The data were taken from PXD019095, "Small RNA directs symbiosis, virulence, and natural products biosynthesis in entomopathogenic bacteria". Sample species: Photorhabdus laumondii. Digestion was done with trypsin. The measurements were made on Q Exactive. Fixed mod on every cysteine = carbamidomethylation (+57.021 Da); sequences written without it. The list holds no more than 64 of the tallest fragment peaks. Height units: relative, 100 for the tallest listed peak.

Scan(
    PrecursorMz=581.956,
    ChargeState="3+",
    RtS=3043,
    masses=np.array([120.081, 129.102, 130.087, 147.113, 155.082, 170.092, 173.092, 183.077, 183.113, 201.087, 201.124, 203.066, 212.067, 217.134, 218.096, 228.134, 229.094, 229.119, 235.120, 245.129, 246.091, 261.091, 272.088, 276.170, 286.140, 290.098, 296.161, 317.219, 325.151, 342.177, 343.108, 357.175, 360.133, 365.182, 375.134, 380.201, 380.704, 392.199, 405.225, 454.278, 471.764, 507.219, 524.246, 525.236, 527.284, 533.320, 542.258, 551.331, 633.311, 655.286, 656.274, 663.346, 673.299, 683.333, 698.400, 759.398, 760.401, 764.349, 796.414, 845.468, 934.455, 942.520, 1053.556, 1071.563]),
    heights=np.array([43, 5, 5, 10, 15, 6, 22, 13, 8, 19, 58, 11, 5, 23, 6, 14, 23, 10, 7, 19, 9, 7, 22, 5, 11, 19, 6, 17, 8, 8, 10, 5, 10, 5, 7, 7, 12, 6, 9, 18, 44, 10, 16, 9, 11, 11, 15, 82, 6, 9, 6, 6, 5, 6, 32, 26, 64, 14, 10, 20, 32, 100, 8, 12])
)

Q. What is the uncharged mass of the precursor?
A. The calculation (m/z − 1.00728) × 3 returns 1742.846 Da.

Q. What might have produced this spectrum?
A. EALNNMEPFFPHGLK, 99%

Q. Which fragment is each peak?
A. 147.113 -> y(1) | 317.219 -> y(3) | 454.278 -> y(4) | 551.331 -> y(5) | 276.170 -> y(5) 2+ | 698.400 -> y(6) | 845.468 -> y(7) | 942.520 -> y(8) | 471.764 -> y(8) 2+ | 1071.563 -> y(9) | 201.087 -> b(2) | 542.258 -> b(5) | 673.299 -> b(6) | 129.102 -> y(1)-H2O | 130.087 -> y(1)-NH3 | 1053.556 -> y(9)-H2O | 527.284 -> y(9)-H2O 2+ | 183.077 -> b(2)-H2O | 296.161 -> b(3)-H2O | 524.246 -> b(5)-H2O | 525.236 -> b(5)-NH3 | 655.286 -> b(6)-H2O | 656.274 -> b(6)-NH3 | 173.092 -> a(2) | 217.134 -> int(PF-CO) | 218.096 -> int(NM-CO) | 228.134 -> int(LN) | 229.094 -> int(NN) | 235.120 -> int(PH) | 245.129 -> int(PF) | 246.091 -> int(NM) | 261.091 -> int(ME) | 342.177 -> int(LNN) | 360.133 -> int(NNM) | 375.134 -> int(NME) | 392.199 -> int(PFF) | 405.225 -> int(PHGL) | 683.333 -> int(PFFPHG) | 120.081 -> imm F

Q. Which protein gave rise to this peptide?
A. Efflux pump membrane transporter (GPY51_11160, A0A6L9JKQ3), residues 308 to 322.

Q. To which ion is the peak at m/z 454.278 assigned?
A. m/z 454.278 corresponds to y(4), i.e. the last 4 residues (HGLK), charge 1+.